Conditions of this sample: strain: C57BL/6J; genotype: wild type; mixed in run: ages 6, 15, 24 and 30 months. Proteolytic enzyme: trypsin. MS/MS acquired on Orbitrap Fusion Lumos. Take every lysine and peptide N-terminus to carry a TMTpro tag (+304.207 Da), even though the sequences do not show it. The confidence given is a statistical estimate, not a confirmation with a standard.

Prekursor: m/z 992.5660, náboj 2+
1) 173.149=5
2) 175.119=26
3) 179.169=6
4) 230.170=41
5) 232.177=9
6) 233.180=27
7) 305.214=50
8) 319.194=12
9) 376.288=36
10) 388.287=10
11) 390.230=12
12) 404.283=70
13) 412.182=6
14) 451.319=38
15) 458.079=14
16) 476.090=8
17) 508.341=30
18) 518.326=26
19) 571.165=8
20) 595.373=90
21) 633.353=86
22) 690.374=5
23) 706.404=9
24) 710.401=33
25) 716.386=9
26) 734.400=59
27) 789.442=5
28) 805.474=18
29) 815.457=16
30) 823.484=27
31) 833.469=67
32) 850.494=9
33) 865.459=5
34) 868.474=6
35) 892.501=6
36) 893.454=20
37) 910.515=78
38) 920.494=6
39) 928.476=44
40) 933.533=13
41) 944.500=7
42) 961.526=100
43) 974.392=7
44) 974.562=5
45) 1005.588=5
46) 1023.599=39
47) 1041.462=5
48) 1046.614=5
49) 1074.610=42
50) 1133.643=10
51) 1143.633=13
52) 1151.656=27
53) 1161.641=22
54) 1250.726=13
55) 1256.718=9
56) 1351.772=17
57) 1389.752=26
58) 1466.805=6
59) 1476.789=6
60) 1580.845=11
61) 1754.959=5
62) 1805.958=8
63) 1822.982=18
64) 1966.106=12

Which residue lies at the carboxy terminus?
Residue: lysine (K).

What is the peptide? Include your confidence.
VNDTVQISLDSGK (0.99)

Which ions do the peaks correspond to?
mz,ion
961.53,b6
595.37,y3
633.35,b3
910.52,y6
404.28,b1
833.47,b5
734.40,b4
305.21,intact tag
1074.61,b7
1023.60,y7
451.32,y1
376.29,a1
710.40,y4
508.34,y2
1151.66,y8
823.48,y5
1389.75,b10
518.33,b2
1161.64,b8
805.47,y5-H2O
1351.77,y10
815.46,b5-H2O
933.53,a6
1250.73,y9
1143.63,b8-H2O
1580.85,y12
1133.64,y8-H2O
1256.72,b9-H2O
706.40,a4
716.39,b4-H2O
944.50,b6-NH3
892.50,y6-H2O
1476.79,b11
1466.81,y11
1046.61,a7
1005.59,y7-H2O

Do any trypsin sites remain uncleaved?
No missed cleavages.

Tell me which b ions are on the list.
b1, b2, b3, b4, b5, b6, b7, b8, b10 and b11.